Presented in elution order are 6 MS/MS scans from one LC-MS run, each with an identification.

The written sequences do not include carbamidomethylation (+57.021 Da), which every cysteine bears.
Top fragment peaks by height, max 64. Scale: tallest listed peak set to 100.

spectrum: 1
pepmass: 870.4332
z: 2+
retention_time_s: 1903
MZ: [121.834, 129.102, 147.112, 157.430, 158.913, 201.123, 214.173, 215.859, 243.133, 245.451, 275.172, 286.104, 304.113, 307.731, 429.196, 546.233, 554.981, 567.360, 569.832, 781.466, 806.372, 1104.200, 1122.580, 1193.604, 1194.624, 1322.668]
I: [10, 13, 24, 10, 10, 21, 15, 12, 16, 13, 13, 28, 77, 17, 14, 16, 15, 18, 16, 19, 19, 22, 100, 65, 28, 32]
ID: STDLEAPEDVDHLVAK with an M+1 precursor
How sure: fairly high
Other contenders: n/a
Marked peaks:
147.112  y1
567.360  y5
781.466  y7
1122.580  y10
1193.604  y11
1322.668  y12
304.113  b3
546.233  b5
129.102  y1-H2O
201.123  y2-NH3
286.104  b3-H2O
243.133  internal LE
429.196  internal DLEA

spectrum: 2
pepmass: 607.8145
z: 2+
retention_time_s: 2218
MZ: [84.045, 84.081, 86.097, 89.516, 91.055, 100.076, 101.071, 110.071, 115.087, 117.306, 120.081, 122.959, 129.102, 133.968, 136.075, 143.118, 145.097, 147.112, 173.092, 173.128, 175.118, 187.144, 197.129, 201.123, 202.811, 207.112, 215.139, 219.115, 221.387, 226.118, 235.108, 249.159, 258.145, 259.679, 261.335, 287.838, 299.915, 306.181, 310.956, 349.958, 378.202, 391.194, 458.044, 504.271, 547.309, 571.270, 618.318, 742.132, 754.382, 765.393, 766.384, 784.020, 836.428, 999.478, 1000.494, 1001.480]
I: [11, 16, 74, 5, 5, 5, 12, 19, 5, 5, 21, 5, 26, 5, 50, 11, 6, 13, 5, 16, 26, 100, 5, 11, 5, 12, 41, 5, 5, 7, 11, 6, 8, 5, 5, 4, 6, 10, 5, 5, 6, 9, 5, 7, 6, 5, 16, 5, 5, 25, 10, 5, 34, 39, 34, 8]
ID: TLYAFNITDR with an M+1 precursor
How sure: high
Other contenders: n/a
Marked peaks:
175.118  y1
391.194  y3
504.271  y4
618.318  y5
765.393  y6
836.428  y7
999.478  y8
215.139  b2
378.202  b3
197.129  b2-H2O
187.144  a2
207.112  internal YA-CO
219.115  internal AF
235.108  internal YA
86.097  Imm-L/I
120.081  Imm-F
136.075  Imm-Y

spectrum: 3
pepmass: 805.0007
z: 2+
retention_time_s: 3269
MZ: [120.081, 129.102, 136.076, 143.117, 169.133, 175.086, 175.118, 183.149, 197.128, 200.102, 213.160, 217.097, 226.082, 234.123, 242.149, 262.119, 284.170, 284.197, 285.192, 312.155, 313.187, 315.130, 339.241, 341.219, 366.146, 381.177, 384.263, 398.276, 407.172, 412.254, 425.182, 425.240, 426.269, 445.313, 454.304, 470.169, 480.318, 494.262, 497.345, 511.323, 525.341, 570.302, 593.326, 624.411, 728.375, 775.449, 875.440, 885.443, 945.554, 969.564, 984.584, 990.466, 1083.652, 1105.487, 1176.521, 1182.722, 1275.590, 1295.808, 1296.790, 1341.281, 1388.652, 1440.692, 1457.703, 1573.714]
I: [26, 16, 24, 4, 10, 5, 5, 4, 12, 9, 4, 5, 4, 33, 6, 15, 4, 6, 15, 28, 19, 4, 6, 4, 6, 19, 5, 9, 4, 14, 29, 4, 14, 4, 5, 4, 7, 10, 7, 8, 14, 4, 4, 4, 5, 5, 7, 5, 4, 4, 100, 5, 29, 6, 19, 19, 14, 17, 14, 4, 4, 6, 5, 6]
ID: AAGILVVPVVASATLAR with an M+1 precursor
How sure: fairly high
Other contenders: n/a
Marked peaks:
175.118  y1
984.584  y10
1083.652  y11
1182.722  y12
1295.808  y13
200.102  b3
313.187  b4
426.269  b5
525.341  b6
624.411  b7
285.192  a4
398.276  a5
497.345  a6
242.149  internal AGI
284.197  internal GIL

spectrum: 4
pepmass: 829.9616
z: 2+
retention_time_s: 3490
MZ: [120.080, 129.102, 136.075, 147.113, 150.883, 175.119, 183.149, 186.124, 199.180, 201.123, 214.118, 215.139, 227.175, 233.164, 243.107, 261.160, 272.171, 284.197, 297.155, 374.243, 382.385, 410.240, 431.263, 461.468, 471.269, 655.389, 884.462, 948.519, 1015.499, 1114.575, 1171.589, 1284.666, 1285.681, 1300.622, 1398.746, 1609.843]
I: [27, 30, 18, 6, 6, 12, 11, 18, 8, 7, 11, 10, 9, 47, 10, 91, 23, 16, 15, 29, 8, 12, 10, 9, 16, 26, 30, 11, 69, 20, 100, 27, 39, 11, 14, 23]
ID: LFILGVMNDAIAQPR with an M+1 precursor
How sure: high
Other contenders: n/a
Marked peaks:
175.119  y1
272.171  y2
471.269  y4
655.389  y6
884.462  y8
1015.499  y9
1114.575  y10
1171.589  y11
1284.666  y12
261.160  b2
374.243  b3
233.164  a2
199.180  internal IL-CO
227.175  internal IL
284.197  internal ILG
297.155  internal AQP
410.240  internal IAQP
431.263  internal FILG
120.080  Imm-F

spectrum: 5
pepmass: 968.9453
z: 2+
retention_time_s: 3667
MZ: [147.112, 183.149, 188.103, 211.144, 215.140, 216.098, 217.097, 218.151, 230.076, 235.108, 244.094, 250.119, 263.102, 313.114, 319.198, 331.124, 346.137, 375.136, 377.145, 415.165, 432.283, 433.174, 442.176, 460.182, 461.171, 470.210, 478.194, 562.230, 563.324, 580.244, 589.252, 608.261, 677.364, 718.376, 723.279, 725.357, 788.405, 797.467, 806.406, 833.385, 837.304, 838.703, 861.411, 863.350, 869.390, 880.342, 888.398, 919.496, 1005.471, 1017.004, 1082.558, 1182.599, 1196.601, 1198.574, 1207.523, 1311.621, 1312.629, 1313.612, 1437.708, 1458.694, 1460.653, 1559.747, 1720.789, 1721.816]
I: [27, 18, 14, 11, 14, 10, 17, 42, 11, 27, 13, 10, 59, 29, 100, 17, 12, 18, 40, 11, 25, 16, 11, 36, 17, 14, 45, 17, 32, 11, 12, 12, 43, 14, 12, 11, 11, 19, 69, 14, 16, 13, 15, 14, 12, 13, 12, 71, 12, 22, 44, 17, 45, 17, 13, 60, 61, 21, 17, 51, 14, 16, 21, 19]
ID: FDNTFDNYIENMITAK with an M+1 precursor
How sure: high
Other contenders: n/a
Marked peaks:
147.112  y1
218.151  y2
319.198  y3
432.283  y4
563.324  y5
677.364  y6
806.406  y7
919.496  y8
1082.558  y9
1196.601  y10
1311.621  y11
1458.694  y12
1559.747  y13
263.102  b2
377.145  b3
478.194  b4
788.405  y7-H2O
460.182  b4-H2O
461.171  b4-NH3
837.304  b7-NH3
235.108  a2
188.103  internal NT-CO
215.140  internal IT
216.098  internal NT
230.076  internal DN
244.094  internal EN
313.114  internal DNT-H2O
331.124  internal DNT
375.136  internal ENM
1312.629  y11+i

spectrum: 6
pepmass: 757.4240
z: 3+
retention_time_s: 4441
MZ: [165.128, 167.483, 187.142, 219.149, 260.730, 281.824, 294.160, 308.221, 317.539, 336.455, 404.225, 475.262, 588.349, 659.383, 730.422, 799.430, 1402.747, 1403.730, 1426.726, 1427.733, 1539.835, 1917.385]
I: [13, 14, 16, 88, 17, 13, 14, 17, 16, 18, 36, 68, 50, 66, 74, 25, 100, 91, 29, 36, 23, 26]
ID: FVTLLVGHPWFEIAALAASAR with an M+1 precursor
How sure: fairly high
Other contenders: n/a
Marked peaks:
404.225  y4
475.262  y5
588.349  y6
659.383  y7
730.422  y8
1402.747  y13
1539.835  b13
219.149  a2

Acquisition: Organisms in this study: Anaerostipes caccae and Pseudoramibacter alactolyticus. Recorded for this sample: material: cells; time: mid-exponential phase. Protein cleavage by trypsin. Spectra were acquired by HCD fragmentation; the instrument was Q Exactive.